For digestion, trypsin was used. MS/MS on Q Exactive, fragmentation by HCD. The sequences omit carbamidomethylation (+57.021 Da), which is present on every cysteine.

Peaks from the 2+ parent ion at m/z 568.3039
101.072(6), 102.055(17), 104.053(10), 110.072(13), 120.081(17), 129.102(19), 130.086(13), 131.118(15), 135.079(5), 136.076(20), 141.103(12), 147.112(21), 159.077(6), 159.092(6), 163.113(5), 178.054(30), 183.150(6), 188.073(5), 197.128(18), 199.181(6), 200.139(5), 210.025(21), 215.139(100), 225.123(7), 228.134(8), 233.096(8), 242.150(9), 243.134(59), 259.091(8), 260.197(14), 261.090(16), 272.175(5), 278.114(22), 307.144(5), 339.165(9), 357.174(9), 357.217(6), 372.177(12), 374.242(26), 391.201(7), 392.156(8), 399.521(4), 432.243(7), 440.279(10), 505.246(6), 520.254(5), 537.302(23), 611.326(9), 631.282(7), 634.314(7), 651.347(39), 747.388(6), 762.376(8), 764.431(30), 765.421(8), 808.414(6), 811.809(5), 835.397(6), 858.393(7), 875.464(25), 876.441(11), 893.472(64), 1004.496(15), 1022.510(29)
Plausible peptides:
- LQ(+0.98)ELNYNLK (98%)
Chemical formula: C51H82N12O17
Calculated monoisotopic mass: 1134.5921 Da
Mass error: +1.0 ppm
Bonds covered: 8 of 8
Organism: Homo sapiens
Neutral mass: 1134.593 Da
Stretches of unproven order: none
Explained peaks: 102.06 imm E, 129.10 y1-H2O, 130.09 y1-NH3, 136.08 imm Y, 147.11 y1, 200.14 internal LN-CO, 215.14 a2, 225.12 b2-H2O, 228.13 internal LN, 243.13 b2, 259.09 internal Q(+0.98)E, 260.20 y2, 278.11 internal NY, 339.17 internal ELN-H2O, 357.17 internal ELN, 357.22 y3-NH3, 372.18 b3, 374.24 y3, 391.20 internal LNY, 392.16 internal NYN, 537.30 y4, 634.31 y5-NH3, 651.35 y5, 762.38 b6, 764.43 y6, 858.39 b7-H2O, 875.46 y7-H2O, 876.44 y7-NH3, 893.47 y7, 1004.50 y8-H2O, 1022.51 y8